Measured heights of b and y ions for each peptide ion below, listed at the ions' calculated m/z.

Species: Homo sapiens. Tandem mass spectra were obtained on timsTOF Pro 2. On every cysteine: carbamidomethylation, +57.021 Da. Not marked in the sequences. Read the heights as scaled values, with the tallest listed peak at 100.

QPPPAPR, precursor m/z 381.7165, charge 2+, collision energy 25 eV
226.119 <8> [b2]
272.172 <8> [y2]
323.171 <7> [b3]
343.209 <15> [y3]
420.224 <5> [b4]
440.262 <100> [y4]
491.261 <2> [b5]
588.314 <4> [b6]

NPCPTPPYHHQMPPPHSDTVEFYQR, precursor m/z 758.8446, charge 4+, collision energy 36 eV
372.134 <100> [b3]
601.264 <27> [b10++]
613.309 <25> [y4]
665.293 <44> [b11++]
689.823 <96> [y11++]
738.349 <92> [y12++]
786.876 <67> [y13++]
942.468 <46> [y7]
1144.527 <42> [y9]

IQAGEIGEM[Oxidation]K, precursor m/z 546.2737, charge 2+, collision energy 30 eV
242.150 <82> [b2]
294.148 <58> [y2]
313.187 <47> [b3]
423.191 <27> [y3]
480.212 <38> [y4]
499.251 <34> [b5]
593.296 <60> [y5]
722.339 <48> [y6]
779.360 <69> [y7]
850.398 <100> [y8]
945.435 <27> [b9]
978.456 <12> [y9]

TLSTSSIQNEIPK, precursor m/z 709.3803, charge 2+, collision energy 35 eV
215.139 <81> [b2]
244.166 <98> [y2]
302.171 <62> [b3]
357.250 <83> [y3]
486.292 <70> [y4]
490.251 <97> [b5]
577.283 <47> [b6]
600.335 <58> [y5]
690.367 <36> [b7]
728.394 <66> [y6]
841.478 <56> [y7]
928.510 <75> [y8]
1015.542 <16> [y9]
1061.511 <44> [b10]
1116.589 <100> [y10]
1203.622 <58> [y11]

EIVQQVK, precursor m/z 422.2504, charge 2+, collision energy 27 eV
243.134 <23> [b2]
246.181 <26> [y2]
374.240 <52> [y3]
502.298 <100> [y4]
601.367 <98> [y5]
714.451 <6> [y6]

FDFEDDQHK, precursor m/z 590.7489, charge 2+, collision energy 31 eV
412.230 <58> [y3]
642.284 <33> [y5]
771.327 <25> [y6]
918.395 <100> [y7]
1033.422 <96> [y8]

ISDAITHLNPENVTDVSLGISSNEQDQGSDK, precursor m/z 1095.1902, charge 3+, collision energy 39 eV
349.172 <69> [y3]
387.187 <65> [b4]
406.193 <49> [y4]
500.271 <69> [b5]
534.252 <89> [y5]
649.279 <100> [y6]
653.325 <94> [b12++]
682.800 <69> [y13++]
702.859 <68> [b13++]
739.342 <85> [y14++]
777.337 <57> [y7]
810.897 <51> [b15++]
832.392 <42> [y16++]
860.431 <57> [b16++]
903.947 <40> [b17++]
906.380 <88> [y8]
940.429 <86> [y18++]
960.489 <98> [b18++]
965.505 <71> [b9]
989.000 <48> [b19++]
989.964 <77> [y19++]
1020.423 <15> [y9]
1045.542 <46> [b20++]
1089.058 <66> [b21++]
1107.455 <42> [y10]
1191.600 <52> [b11]
1194.487 <74> [y11]
1439.689 <68> [b27++]

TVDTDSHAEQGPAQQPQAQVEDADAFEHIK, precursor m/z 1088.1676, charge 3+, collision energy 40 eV
316.150 <31> [b3]
526.298 <51> [y4]
571.241 <61> [b11++]
619.257 <42> [b6]
637.307 <78> [y11++]
655.286 <46> [b13++]
673.367 <33> [y5]
701.336 <100> [y12++]
744.404 <88> [y6]
756.316 <49> [b7]
783.345 <87> [b15++]
849.410 <64> [y15++]
859.431 <60> [y7]
895.901 <15> [b17++]
913.439 <33> [y16++]
930.468 <72> [y8]
931.419 <64> [b18++]
956.396 <33> [b9]
995.448 <37> [b19++]
1045.495 <84> [y9]
1084.454 <19> [b10]
1090.024 <15> [y20++]
1167.017 <18> [b22++]
1558.695 <48> [b29++]
1565.683 <15> [b15]

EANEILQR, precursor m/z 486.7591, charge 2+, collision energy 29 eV
303.178 <13> [y2]
315.130 <4> [b3]
416.262 <100> [y3]
444.173 <7> [b4]
529.346 <61> [y4]
557.257 <4> [b5]
658.388 <39> [y5]
670.341 <2> [b6]
772.431 <40> [y6]
843.468 <10> [y7]